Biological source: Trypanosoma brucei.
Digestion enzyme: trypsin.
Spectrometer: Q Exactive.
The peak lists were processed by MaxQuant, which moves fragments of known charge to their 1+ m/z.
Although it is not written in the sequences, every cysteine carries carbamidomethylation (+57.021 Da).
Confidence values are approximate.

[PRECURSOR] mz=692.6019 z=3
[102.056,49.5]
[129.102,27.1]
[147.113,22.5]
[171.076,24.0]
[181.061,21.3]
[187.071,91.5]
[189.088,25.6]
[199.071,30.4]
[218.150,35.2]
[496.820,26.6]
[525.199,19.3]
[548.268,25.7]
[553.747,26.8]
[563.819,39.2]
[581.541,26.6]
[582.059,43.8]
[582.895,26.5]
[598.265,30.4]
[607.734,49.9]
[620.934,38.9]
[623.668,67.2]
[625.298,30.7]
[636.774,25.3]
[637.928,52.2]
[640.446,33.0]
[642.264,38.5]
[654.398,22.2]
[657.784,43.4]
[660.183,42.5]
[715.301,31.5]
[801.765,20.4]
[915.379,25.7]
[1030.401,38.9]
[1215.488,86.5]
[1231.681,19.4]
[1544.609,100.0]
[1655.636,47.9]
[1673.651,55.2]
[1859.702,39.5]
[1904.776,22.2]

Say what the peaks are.
147.113 → y(1) +K
218.150 → y(2) +A
548.268 → y(6)
915.379 → y(9) +HDD
1030.401 → y(10) +D
1215.488 → y(12) +NA
657.784 → y(13)++ +V
715.301 → y(14)++ +D
1544.609 → y(15) +D
1673.651 → y(16) +E
1859.702 → y(18) +GE
129.102 → y(1)-H2O
1655.636 → y(16)-H2O
199.071 → b(2)-H2O
102.056 → a(1)
189.088 → a(2)
187.071 → int GE

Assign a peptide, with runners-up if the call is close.
ESGEEDDVNADHDDGGSEAK [very high]